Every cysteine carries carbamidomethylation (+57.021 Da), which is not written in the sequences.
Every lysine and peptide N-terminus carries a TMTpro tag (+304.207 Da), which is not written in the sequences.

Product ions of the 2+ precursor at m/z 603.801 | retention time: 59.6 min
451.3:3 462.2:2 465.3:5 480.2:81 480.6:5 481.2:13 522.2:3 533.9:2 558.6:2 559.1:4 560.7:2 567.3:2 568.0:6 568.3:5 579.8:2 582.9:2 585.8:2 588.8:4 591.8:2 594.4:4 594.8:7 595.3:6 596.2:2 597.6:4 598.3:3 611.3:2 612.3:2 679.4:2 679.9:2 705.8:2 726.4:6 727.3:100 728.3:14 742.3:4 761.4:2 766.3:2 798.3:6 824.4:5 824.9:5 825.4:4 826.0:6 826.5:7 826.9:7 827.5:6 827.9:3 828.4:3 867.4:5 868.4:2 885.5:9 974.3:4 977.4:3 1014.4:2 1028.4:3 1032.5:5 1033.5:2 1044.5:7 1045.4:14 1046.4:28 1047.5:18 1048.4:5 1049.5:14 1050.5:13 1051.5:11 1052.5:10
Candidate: CFDASFR (0.99)
PTMs: only the fixed ones; Theoretical neutral mass: 1205.5824 Da; Share of listed intensity explained: 45%; Backbone bonds with an ion: 5 of 6; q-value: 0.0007
Fragment annotation: 465.3 = b1, 480.2 = y4, 594.4 = b2-H2O, 727.3 = b3, 728.3 = b3 13C, 742.3 = y6, 798.3 = b4, 867.4 = b5-H2O, 885.5 = b5, 1014.4 = b6-H2O, 1032.5 = b6, 1033.5 = b6 13C

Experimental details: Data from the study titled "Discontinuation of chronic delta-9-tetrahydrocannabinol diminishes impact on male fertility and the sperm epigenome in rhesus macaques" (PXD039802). Material from Macaca mulatta was analysed. Experimental condition: run type: fraction series; material: seminal fluid; mixed conditions: pre-THC, moderate THC, heavy THC and post-discontinuation samples plus pooled reference. The protein sample was treated with trypsin for digestion. Instrument: Orbitrap Fusion. Expect fragment mass errors of up to 0.5 m/z.